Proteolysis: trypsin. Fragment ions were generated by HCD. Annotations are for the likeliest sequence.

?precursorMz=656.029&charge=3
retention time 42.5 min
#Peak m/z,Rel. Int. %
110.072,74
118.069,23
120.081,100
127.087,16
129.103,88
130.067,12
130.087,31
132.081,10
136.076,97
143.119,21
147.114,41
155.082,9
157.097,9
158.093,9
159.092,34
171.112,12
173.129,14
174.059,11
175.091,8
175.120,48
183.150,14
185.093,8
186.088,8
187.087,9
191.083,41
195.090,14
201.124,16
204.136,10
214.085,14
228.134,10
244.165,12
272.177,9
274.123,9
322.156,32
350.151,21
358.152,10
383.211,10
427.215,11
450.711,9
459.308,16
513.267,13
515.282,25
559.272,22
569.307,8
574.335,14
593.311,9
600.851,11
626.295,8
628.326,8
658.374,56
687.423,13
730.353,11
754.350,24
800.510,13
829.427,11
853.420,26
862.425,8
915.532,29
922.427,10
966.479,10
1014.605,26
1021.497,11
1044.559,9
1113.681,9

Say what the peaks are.
y(1) (175.12), y(4) (459.31), y(5) (574.34), y(6) (687.42), y(7) (800.51), y(8) (915.53), y(9) (1014.61), y(10) (1113.68), b(6) (626.30), b(7) (754.35), b(8) (853.42), b(8)++ (427.22), y(1)-NH3 (158.09), b(3)-NH3 (350.15), H immonium (110.07)

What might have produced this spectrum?
* TQHTSAQVVVDLLDVGKR | confident, 99%

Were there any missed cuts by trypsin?
The sequence shows 1: after K17.